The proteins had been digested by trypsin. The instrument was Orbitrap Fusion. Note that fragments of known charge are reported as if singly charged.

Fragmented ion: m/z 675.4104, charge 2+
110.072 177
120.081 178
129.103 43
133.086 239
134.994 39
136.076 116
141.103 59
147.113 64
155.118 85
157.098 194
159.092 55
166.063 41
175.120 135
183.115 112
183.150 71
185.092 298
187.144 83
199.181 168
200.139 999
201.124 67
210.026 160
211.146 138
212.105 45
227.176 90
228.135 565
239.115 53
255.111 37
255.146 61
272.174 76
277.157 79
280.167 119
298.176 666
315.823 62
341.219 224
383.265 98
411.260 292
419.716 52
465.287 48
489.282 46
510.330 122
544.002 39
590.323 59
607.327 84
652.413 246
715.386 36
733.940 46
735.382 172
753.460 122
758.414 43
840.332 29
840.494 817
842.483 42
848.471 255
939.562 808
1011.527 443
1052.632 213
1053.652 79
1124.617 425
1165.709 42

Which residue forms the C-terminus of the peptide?
Arginine [R].

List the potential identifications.
SPLLVSTPLGLPR (confident)

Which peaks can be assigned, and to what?
840.494  y8+
939.562  y9+
298.176  b3+
185.092  b2+
411.260  b4+
652.413  y6+
157.098  a2+
199.181  int(LL-CO)
211.146  int(PL)
175.120  y1+
753.460  y7+
510.330  b5+
280.167  b3-H2O+
383.265  a4+
227.176  int(LL)
272.174  y2+
183.150  int(PL-CO)
255.146  y2-NH3+

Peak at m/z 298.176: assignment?
m/z 298.176: b3+, the first 3 residues (SPL), charge 1+.

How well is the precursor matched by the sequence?
The calculated m/z comes out at 675.4112, for an error of -1.2 ppm.

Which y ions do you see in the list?
y1, y2, y6, y7, y8 and y9.

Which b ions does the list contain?
b2, b3, b4 and b5.